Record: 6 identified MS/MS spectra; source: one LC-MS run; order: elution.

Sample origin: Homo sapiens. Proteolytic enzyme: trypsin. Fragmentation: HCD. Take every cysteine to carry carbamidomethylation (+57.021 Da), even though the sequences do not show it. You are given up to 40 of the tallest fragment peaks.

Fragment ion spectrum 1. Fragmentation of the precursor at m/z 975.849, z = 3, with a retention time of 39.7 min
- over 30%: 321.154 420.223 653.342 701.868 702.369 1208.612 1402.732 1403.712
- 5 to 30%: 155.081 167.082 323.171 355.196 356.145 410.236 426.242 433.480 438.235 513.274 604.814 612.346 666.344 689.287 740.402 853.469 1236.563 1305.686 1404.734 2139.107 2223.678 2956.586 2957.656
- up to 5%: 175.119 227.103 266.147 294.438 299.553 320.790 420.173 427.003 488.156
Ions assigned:
175.119	y1
426.242	y4
513.274	y5
612.346	y6
740.402	y7
1208.612	y11
604.814	y11 2+
1305.686	y12
653.342	y12 2+
1402.732	y13
701.868	y13 2+
355.196	b4-H2O
155.081	int PG
227.103	int PE
356.145	int PEE
438.235	int PGPSV
702.369	y13 2+ isotope
Candidate: AVTTVTQSTPVPGPSVPPPEELQVSPGPR via the M+1 peak, 90%
Source protein: Host cell factor 1 (HCFC1, P51610); Neutral mass: 2924.525 Da (M+1 peak)

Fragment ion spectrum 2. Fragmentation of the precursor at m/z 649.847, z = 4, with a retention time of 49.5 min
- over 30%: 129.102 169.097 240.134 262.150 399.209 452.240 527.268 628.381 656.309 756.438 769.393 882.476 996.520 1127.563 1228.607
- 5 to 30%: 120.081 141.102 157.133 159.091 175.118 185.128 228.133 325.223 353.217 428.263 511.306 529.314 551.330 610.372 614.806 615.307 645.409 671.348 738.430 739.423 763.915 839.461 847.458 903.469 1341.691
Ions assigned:
175.118	y1
262.150	y2
399.209	y3
527.268	y4
656.309	y5
769.393	y6
882.476	y7
996.520	y8
1127.563	y9
1228.607	y10
614.806	y10 2+
1341.691	y11
671.348	y11 2+
847.458	y15 2+
428.263	b3
529.314	b4
628.381	b5
756.438	b6
903.469	b7
452.240	b7 2+
511.306	b4-H2O
610.372	b5-H2O
738.430	b6-H2O
141.102	int PA-CO
157.133	int AI-CO
169.097	int PA
185.128	int AI
228.133	int VQ
240.134	int PAA
353.217	int PAAI
159.091	imm W
615.307	y10 2+ isotope
Candidate: KLWTVQM[Oxidation]PAAILTMNLLEQHSR, 99%
Source protein: BBSome complex member BBS1 (BBS1, Q8NFJ9); Neutral mass: 2595.359 Da

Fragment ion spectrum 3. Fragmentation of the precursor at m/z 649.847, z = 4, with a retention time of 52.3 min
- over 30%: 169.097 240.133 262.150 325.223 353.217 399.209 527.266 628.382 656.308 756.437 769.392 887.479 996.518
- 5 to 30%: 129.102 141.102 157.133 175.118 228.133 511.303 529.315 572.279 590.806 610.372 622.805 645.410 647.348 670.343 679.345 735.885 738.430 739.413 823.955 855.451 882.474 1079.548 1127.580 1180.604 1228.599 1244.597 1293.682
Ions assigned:
175.118	y1
262.150	y2
399.209	y3
527.266	y4
656.308	y5
769.392	y6
882.474	y7
996.518	y8
572.279	y9 2+
1244.597	y10
622.805	y10 2+
679.345	y11 2+
735.885	y12 2+
855.451	y15 2+
529.315	b4
628.382	b5
756.437	b6
887.479	b7
1079.548	y9-CH4SO
1180.604	y10-CH4SO
590.806	y10-CH4SO 2+
1293.682	y11-CH4SO
647.348	y11-CH4SO 2+
670.343	y11-H2O 2+
511.303	b4-H2O
610.372	b5-H2O
738.430	b6-H2O
739.413	b6-NH3
141.102	int PA-CO
169.097	int PA
228.133	int VQ
240.133	int PAA
353.217	int PAAI
Candidate: KLWTVQMPAAILTM[Oxidation]NLLEQHSR, 99%
Source protein: BBSome complex member BBS1 (BBS1, Q8NFJ9); Neutral mass: 2595.359 Da

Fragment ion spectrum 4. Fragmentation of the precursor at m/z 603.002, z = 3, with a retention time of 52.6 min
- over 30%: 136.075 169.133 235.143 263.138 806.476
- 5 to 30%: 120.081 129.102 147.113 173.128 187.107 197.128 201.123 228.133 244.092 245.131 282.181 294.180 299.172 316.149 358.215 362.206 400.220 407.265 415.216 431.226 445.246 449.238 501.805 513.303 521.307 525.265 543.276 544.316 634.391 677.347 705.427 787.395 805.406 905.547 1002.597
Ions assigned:
147.113	y1
294.180	y2
407.265	y3
521.307	y4
634.391	y5
705.427	y6
806.476	y7
905.547	y8
1002.597	y9
501.805	y9 2+
263.138	b2
362.206	b3
449.238	b4
677.347	b6
805.406	b7
129.102	y1-H2O
245.131	b2-H2O
431.226	b4-H2O
544.316	b5-H2O
787.395	b7-H2O
235.143	a2
169.133	int PV-CO
173.128	int SL-CO
187.107	int VS
197.128	int PV
201.123	int SL
228.133	int LN
244.092	int DQ
299.172	int ALN
316.149	int SLD
400.220	int TALN
415.216	int VSLD
120.081	imm F
136.075	imm Y
Candidate: VYVSLDQPVTALNLFK, 99%
Source protein: Tetratricopeptide repeat protein 8 (TTC8, Q8TAM2); Neutral mass: 1805.984 Da

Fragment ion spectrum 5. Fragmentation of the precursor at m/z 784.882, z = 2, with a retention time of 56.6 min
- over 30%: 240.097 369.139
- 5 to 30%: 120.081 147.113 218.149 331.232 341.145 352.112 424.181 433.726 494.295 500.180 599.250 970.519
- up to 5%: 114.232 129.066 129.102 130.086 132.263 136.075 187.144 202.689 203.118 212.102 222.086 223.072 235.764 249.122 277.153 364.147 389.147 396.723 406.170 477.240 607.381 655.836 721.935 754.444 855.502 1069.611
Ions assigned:
147.113	y1
218.149	y2
331.232	y3
494.295	y4
607.381	y5
754.444	y6
855.502	y7
970.519	y8
240.097	b2
369.139	b3
500.180	b4
599.250	b5
129.102	y1-H2O
130.086	y1-NH3
222.086	b2-H2O
223.072	b2-NH3
352.112	b3-NH3
212.102	a2
341.145	a3
249.122	int TF
277.153	int LY
364.147	int DTF
389.147	int QEM
120.081	imm F
136.075	imm Y
Candidate: [Gln->pyro-Glu]-QQEMVDTFLYLAK, 99%
Source protein: Tetratricopeptide repeat protein 8 (TTC8, Q8TAM2); Neutral mass: 1567.749 Da

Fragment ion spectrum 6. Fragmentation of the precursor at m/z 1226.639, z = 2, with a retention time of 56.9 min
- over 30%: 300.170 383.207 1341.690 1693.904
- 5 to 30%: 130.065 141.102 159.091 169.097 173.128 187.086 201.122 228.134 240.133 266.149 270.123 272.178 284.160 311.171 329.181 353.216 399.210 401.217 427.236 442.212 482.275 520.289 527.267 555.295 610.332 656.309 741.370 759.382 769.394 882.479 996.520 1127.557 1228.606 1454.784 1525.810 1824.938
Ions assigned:
399.210	y3
527.267	y4
656.309	y5
769.394	y6
882.479	y7
996.520	y8
1127.557	y9
1228.606	y10
1341.690	y11
1454.784	y12
1525.810	y13
1693.904	y15
1824.938	y16
300.170	b2
401.217	b3
759.382	b6
383.207	b3-H2O
482.275	b4-H2O
610.332	b5-H2O
741.370	b6-H2O
272.178	a2
141.102	int PA-CO
169.097	int PA
173.128	int TV-CO
201.122	int TV
228.134	int VQ
240.133	int PAA
311.171	int TVQ-H2O
329.181	int TVQ
353.216	int PAAI
159.091	imm W
Candidate: LWTVQMPAAILTMNLLEQHSR, 99%
Source protein: BBSome complex member BBS1 (BBS1, Q8NFJ9); Neutral mass: 2451.263 Da